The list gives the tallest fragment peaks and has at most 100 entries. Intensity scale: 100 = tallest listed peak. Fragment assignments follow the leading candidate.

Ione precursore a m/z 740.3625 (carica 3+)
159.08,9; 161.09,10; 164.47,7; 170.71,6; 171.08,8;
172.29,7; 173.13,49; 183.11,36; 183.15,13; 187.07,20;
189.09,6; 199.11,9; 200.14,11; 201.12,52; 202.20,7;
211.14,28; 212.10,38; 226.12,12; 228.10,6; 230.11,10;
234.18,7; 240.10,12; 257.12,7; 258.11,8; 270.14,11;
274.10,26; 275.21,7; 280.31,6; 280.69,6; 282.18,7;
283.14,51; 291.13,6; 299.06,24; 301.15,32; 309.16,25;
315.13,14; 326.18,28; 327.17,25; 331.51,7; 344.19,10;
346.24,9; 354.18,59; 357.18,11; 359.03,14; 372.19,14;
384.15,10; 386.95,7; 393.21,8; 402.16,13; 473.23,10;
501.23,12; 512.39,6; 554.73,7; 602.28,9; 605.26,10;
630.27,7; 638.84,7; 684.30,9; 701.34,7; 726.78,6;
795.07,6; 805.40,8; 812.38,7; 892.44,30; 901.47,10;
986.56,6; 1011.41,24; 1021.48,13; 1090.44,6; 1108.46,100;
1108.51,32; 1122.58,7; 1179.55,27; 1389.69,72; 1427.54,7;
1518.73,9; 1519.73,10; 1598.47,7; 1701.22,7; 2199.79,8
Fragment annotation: y2 = 275.21, y3 = 346.24, y7 = 805.40, y8 = 892.44, y9 = 1021.48, y10 = 1108.51, y11 = 1179.55, y13 = 1389.69, y14 = 1518.73, b2 = 201.12, b6 = 602.28, b7 = 701.34, b2-18 = 183.11, b3-18 = 270.14, b4-18 = 327.17, b8-18 = 812.38, a2 = 173.13, SGE internal = 274.10, PLA internal = 282.18, GEQ internal = 315.13, EQV internal = 357.18, SGEQ internal = 402.16, y14 iso1 = 1519.73
Top hit: VTSGEQVEPLASESSEQDAKK (confidence 99%)
Formula: C91H151N25O39
Calculated mass: 2218.0601 Da
Bond coverage: 11 of 20
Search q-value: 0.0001
Order not fixed by the main ion series: V1-T2, S3-Q6, P9-L10, S15-D18

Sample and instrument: Enzymatic digestion was performed using trypsin. Recorded on Q Exactive.